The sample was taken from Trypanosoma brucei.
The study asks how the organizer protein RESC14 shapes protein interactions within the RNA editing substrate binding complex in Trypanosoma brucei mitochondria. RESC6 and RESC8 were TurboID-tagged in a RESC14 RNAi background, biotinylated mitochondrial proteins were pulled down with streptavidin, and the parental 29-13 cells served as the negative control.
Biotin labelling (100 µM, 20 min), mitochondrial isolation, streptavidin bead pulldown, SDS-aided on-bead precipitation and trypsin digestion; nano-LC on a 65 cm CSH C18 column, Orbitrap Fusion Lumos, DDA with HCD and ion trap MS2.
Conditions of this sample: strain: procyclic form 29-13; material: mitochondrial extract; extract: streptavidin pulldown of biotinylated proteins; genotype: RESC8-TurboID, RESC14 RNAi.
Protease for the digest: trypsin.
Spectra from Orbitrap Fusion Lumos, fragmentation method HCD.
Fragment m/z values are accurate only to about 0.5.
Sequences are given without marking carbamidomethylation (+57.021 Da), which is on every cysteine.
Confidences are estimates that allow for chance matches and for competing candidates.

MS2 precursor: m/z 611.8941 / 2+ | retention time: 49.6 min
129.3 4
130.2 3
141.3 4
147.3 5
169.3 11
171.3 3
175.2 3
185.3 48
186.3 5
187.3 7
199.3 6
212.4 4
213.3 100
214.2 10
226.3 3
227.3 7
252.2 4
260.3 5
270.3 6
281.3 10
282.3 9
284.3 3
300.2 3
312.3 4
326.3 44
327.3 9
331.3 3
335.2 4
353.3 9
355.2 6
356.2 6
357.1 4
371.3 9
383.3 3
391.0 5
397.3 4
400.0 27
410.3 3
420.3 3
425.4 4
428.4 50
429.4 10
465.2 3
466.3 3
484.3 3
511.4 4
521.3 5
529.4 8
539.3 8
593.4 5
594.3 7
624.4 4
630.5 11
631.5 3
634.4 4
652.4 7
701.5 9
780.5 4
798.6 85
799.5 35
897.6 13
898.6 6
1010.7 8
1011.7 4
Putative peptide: VLIVPATTPAIK [0.99]
Elemental formula: C58H103N13O15
Calculated monoisotopic mass: 1221.7697 Da
Explained intensity: 70%
Backbone bonds with an ion: 10 of 11
Protein match: FAD-binding domain-containing protein (Tb08.10K10.850, Q57YQ3)
Protein positions: 294-305
Taxon: Trypanosoma brucei
Neutral mass: 1221.774 Da
Ions assigned: 213.3: b(2), 798.6: y(8), 428.4: y(4), 185.3: a(2), 326.3: b(3), 799.5: y(8)+i, 400.0: y(8)^2, 897.6: y(9), 630.5: y(6), 429.4: y(4)+i, 701.5: y(7), 1010.7: y(10), 529.4: y(5), 898.6: y(9)+i, 147.3: y(1), 260.3: y(2), 397.3: a(4), 129.3: y(1)-18, 1011.7: y(10)+i, 425.4: b(4), 780.5: y(8)-18, 511.4: y(5)-18, 331.3: y(3), 631.5: y(6)+i, 410.3: y(4)-18